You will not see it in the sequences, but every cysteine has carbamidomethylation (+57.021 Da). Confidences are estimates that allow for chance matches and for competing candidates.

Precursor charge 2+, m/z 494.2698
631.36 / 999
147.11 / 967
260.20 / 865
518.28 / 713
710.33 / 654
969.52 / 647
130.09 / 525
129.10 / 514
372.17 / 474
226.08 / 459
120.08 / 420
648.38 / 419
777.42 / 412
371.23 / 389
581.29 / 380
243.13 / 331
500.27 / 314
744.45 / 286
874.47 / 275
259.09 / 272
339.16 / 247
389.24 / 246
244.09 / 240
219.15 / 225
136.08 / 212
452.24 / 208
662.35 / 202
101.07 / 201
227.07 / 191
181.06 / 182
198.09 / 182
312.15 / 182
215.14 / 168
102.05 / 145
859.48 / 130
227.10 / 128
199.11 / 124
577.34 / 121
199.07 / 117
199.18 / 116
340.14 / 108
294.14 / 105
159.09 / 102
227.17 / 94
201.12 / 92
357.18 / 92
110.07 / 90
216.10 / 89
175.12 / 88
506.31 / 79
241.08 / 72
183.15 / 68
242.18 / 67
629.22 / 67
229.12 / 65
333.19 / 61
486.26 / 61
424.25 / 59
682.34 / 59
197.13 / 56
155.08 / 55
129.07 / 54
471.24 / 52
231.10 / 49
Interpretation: QDILEEIK
How sure: 99%
Modifications: none
Bonds covered: 7 of 7
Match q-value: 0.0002
Organism: Homo sapiens
Residues whose order the peaks leave open: none
What each peak is:
631.36 / 999 (y5)
147.11 / 967 (y1)
260.20 / 865 (y2)
518.28 / 713 (y4)
710.33 / 654 (b6-H2O)
969.52 / 647 (?)
130.09 / 525 (y1-NH3)
129.10 / 514 (y1-H2O)
372.17 / 474 (int(LEE))
226.08 / 459 (b2-H2O)
120.08 / 420 (?)
648.38 / 419 (?)
777.42 / 412 (?)
371.23 / 389 (y3-H2O)
581.29 / 380 (b5-H2O)
243.13 / 331 (int(LE))
500.27 / 314 (y4-H2O)
744.45 / 286 (y6)
874.47 / 275 (?)
259.09 / 272 (int(EE))
339.16 / 247 (b3-H2O)
389.24 / 246 (y3)
244.09 / 240 (b2)
219.15 / 225 (?)
136.08 / 212 (?)
452.24 / 208 (b4-H2O)
662.35 / 202 (?)
101.07 / 201 (a1)
227.07 / 191 (b2-NH3)
181.06 / 182 (?)
198.09 / 182 (?)
312.15 / 182 (?)
215.14 / 168 (int(LE-CO))
102.05 / 145 (imm E)
859.48 / 130 (y7)
227.10 / 128 (?)
199.11 / 124 (?)
577.34 / 121 (?)
199.07 / 117 (?)
199.18 / 116 (int(IL-CO))
340.14 / 108 (?)
294.14 / 105 (?)
159.09 / 102 (?)
227.17 / 94 (int(IL))
201.12 / 92 (int(DI-CO))
357.18 / 92 (b3)
110.07 / 90 (?)
216.10 / 89 (a2)
175.12 / 88 (?)
506.31 / 79 (?)
241.08 / 72 (int(EE-H2O))
183.15 / 68 (?)
242.18 / 67 (y2-H2O)
629.22 / 67 (?)
229.12 / 65 (int(DI))
333.19 / 61 (?)
486.26 / 61 (?)
424.25 / 59 (?)
682.34 / 59 (?)
197.13 / 56 (?)
155.08 / 55 (?)
129.07 / 54 (?)
471.24 / 52 (int(DILE))
231.10 / 49 (int(EE-CO))

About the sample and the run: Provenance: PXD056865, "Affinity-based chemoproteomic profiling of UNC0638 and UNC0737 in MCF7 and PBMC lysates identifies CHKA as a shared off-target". Origin (species): Homo sapiens. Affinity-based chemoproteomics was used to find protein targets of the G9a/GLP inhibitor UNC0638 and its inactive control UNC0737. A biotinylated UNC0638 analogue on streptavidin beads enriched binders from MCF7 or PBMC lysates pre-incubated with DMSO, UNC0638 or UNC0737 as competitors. The enzyme used for digestion was trypsin. Measured on Q Exactive. The software merged each recognised isotope cluster into one peak at charge 1.